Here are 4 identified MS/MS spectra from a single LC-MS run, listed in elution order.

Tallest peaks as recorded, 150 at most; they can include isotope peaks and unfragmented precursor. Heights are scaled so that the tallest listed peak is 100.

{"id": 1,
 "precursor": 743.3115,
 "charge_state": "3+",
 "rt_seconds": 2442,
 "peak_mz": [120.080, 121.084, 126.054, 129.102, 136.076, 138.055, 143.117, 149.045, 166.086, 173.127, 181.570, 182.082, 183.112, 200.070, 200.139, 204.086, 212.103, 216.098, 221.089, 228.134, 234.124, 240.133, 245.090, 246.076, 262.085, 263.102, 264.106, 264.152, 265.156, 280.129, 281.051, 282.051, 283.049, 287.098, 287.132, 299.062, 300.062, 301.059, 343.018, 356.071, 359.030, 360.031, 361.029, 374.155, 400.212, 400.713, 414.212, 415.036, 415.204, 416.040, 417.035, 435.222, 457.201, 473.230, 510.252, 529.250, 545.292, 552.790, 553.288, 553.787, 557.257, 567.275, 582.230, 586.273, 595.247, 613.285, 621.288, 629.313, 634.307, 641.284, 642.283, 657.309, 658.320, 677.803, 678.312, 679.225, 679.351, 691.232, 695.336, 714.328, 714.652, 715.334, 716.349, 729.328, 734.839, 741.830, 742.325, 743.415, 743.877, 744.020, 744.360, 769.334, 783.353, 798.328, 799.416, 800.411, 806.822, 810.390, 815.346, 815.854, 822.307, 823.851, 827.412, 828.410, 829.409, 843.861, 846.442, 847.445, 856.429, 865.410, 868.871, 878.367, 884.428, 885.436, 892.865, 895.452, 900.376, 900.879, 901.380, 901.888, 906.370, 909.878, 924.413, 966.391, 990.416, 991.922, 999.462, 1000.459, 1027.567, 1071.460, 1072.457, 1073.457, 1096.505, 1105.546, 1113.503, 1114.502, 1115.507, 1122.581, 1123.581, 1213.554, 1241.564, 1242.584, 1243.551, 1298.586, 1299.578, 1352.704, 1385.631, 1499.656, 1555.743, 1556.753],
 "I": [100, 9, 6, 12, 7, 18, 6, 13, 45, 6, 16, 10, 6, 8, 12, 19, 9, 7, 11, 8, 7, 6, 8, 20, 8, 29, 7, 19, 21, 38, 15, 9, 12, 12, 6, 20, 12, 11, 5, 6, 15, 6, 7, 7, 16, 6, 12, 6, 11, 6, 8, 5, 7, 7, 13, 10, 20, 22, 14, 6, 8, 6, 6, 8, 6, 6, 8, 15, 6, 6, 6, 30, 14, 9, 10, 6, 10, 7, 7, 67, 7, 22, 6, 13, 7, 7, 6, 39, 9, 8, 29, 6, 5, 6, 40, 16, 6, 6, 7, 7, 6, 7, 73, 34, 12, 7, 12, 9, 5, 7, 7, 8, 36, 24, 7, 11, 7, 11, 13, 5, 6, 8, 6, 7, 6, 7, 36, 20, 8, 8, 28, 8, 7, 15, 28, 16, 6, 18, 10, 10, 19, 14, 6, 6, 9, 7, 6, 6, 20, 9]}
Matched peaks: 166.086 -> y1, 280.129 -> y2, 582.230 -> y6, 415.204 -> b4, 529.250 -> b6, 586.273 -> b7, 657.309 -> b8, 714.328 -> b9, 827.412 -> b10, 414.212 -> b10²⁺, 884.428 -> b11, 999.462 -> b12, 1113.503 -> b13, 557.257 -> b13²⁺, 1241.564 -> b14, 621.288 -> b14²⁺, 1298.586 -> b15, 1385.631 -> b16, 1499.656 -> b17, 823.851 -> b18²⁺, 263.102 -> y2-NH3, 810.390 -> b10-NH3, 641.284 -> b15-NH3²⁺, 815.346 -> b18-NH3²⁺, 843.861 -> b19-NH3²⁺, 900.376 -> b21-H2O²⁺, 900.879 -> b21-NH3²⁺, 966.391 -> b22-NH3²⁺, 629.313 -> a8, 799.416 -> a10, 228.134 -> int(GLG), 262.085 -> int(NM(ox)), 287.098 -> int(GN(deam)N), 120.080 -> F immonium, 121.084 -> F immonium 13C, 264.106 -> y2-NH3 13C, 715.334 -> b9 13C, 815.854 -> b18-NH3²⁺ 13C, 828.410 -> b10 13C, 829.409 -> b10 13C2, 885.436 -> b11 13C, 901.380 -> b21-NH3²⁺ 13C, 901.888 -> b21-NH3²⁺ 13C2, 1000.459 -> b12 13C, 1114.502 -> b13 13C, 1115.507 -> b13 13C2
Likeliest peptide: GNSRGGGAGLGN(deam)NQGSNM(ox)GGGMNF, probability 85%; or GNSRGGGAGLGN(deam)NQGSNMGGGM(ox)NF, probability 10%
The fragments leave the site open.
Species: Homo sapiens | Order not shown by the fragments: G1-R4, G19-M22

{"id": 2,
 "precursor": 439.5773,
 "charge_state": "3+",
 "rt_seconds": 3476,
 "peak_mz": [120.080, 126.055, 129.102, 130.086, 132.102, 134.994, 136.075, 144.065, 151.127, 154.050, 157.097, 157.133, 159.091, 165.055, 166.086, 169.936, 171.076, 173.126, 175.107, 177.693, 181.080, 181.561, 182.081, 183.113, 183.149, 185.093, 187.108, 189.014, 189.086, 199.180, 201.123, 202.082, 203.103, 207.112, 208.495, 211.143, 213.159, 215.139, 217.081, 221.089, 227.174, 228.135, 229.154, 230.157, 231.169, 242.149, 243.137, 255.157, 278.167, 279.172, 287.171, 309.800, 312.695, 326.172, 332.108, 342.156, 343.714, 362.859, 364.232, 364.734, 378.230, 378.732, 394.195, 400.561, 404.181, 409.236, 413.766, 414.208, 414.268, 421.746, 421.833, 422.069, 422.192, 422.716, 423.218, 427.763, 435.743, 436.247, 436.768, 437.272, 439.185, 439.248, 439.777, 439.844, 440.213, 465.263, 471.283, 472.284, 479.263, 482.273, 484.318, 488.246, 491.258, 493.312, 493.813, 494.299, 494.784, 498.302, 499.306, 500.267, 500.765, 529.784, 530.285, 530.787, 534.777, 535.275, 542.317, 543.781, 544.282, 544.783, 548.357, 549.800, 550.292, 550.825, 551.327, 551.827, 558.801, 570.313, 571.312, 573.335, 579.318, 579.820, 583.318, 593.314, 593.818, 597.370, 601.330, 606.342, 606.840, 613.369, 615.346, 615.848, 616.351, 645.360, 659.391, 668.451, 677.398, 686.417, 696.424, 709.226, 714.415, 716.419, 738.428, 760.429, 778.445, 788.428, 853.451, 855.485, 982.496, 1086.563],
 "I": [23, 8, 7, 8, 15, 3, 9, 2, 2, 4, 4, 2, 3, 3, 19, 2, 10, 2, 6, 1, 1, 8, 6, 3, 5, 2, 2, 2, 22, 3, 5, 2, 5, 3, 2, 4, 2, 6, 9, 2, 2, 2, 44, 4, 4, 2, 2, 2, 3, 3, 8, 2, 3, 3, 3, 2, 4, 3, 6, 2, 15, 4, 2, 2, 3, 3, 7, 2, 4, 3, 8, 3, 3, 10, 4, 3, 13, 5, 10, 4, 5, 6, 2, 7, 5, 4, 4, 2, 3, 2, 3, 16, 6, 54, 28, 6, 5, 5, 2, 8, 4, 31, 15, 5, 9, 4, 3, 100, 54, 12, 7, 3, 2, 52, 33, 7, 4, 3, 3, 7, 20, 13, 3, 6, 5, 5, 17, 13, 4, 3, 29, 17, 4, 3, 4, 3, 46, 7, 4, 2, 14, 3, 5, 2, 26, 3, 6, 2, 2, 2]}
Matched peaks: 132.102 -> y1, 231.169 -> y2, 436.768 -> y7²⁺, 493.312 -> y8²⁺, 550.825 -> y9²⁺, 615.346 -> y10²⁺, 217.081 -> b2, 332.108 -> b3, 422.716 -> b7²⁺, 479.263 -> b8²⁺, 1086.563 -> b9, 543.781 -> b9²⁺, 593.314 -> b10²⁺, 213.159 -> y2-H2O, 427.763 -> y7-H2O²⁺, 542.317 -> y9-NH3²⁺, 606.342 -> y10-H2O²⁺, 414.208 -> b7-NH3²⁺, 534.777 -> b9-H2O²⁺, 189.086 -> a2, 498.302 -> int(RIEV), 423.218 -> b7²⁺ 13C, 437.272 -> y7²⁺ 13C, 493.813 -> y8²⁺ 13C, 499.306 -> int(RIEV) 13C, 535.275 -> b9-H2O²⁺ 13C, 544.282 -> b9²⁺ 13C, 544.783 -> b9²⁺ 13C2, 551.327 -> y9²⁺ 13C, 551.827 -> y9²⁺ 13C2, 593.818 -> b10²⁺ 13C, 606.840 -> y10-H2O²⁺ 13C, 615.848 -> y10²⁺ 13C, 616.351 -> y10²⁺ 13C2
Likeliest peptide: SEDLRSRIEVL, probability 99%
Species: Homo sapiens | Order not shown by the fragments: R5-R7

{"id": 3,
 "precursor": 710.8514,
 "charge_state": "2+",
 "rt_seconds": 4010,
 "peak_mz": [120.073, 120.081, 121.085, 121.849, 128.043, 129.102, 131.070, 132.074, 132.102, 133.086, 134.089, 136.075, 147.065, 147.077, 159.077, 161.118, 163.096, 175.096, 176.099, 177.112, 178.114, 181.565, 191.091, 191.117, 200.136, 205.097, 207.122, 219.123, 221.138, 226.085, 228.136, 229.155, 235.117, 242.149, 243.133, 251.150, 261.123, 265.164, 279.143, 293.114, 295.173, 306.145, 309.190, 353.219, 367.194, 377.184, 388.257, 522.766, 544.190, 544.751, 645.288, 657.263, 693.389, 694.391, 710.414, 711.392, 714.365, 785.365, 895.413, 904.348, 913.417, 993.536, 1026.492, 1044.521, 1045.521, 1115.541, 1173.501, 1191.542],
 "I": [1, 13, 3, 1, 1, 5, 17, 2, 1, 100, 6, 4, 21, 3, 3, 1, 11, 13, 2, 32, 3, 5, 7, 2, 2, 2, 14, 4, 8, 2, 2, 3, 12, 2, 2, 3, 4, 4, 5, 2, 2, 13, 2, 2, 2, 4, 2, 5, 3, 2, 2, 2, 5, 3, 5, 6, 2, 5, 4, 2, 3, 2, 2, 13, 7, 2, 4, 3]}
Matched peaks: 132.102 -> y1, 388.257 -> y3, 1044.521 -> y9, 522.766 -> y9²⁺, 159.077 -> b2, 306.145 -> b3, 377.184 -> b4, 242.149 -> y2-H2O, 243.133 -> y2-NH3, 714.365 -> y6-NH3, 120.081 -> F immonium, 121.085 -> F immonium 13C, 1045.521 -> y9 13C
Likeliest peptide: TGFAPDTDDLKQL, probability 85%; or none of these, probability 15%
Species: Homo sapiens | Order not shown by the fragments: T1-G2, P5-L10, K11-Q12

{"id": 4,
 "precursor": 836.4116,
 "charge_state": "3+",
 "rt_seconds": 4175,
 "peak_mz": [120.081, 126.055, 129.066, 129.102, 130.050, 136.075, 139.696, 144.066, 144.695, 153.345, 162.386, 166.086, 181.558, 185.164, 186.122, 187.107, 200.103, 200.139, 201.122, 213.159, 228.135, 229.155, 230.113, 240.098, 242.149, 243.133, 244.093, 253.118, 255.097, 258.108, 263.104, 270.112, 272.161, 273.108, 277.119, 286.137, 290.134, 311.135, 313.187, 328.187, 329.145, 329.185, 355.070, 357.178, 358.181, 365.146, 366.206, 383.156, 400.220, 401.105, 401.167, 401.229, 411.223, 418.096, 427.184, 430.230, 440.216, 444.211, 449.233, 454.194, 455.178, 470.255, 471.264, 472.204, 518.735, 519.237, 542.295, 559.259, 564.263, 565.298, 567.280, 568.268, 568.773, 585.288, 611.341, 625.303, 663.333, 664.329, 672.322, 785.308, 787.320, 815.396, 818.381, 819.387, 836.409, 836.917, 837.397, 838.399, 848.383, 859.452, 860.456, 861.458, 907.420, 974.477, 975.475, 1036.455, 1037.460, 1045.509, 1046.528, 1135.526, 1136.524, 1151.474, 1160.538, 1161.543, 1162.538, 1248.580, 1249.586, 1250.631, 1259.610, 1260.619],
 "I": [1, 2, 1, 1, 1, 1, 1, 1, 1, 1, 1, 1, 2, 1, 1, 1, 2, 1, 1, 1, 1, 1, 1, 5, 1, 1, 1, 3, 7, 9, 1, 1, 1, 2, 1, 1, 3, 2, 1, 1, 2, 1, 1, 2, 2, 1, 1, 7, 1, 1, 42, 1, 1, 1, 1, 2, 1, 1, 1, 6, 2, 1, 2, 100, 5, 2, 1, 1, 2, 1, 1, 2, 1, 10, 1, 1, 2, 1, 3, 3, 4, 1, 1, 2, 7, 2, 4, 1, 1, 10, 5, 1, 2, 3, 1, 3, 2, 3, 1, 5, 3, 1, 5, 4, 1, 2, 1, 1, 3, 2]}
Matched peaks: 449.233 -> y4, 564.263 -> y5, 663.333 -> y6, 859.452 -> y8, 430.230 -> y8²⁺, 974.477 -> y9, 1045.509 -> y10, 1160.538 -> y11, 1259.610 -> y12, 907.420 -> b8, 1036.455 -> b9, 518.735 -> b9²⁺, 1135.526 -> b10, 568.268 -> b10²⁺, 129.102 -> y1-H2O, 559.259 -> b10-H2O²⁺, 836.409 -> prec³⁺, 519.237 -> b9²⁺ 13C, 568.773 -> b10²⁺ 13C, 860.456 -> y8 13C, 861.458 -> y8 13C2, 975.475 -> y9 13C, 1037.460 -> b9 13C, 1136.524 -> b10 13C, 1161.543 -> y11 13C, 1162.538 -> y11 13C2, 1260.619 -> y12 13C
Likeliest peptide: TSNKSM(ox)EIEVLVDADPVVDSSQK, probability 99%
Species: Homo sapiens | Order not shown by the fragments: T1-I8, P16-V17, S20-K23

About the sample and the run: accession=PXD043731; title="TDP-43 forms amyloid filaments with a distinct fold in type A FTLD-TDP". The origin of the sample is Homo sapiens. The study determines cryo-EM structures of assembled TDP-43 filaments from prefrontal cortex of individuals with type A FTLD-TDP. Mass spectrometry of the sarkosyl-insoluble, pronase-treated filament fraction was used to identify post-translational modifications of assembled TDP-43. The two runs are STAGE-tip fractions of chymotryptic digests; there is no control group. Enzymatic digestion was performed using chymotrypsin. Note that the data were acquired on Orbitrap Eclipse with HCD fragmentation.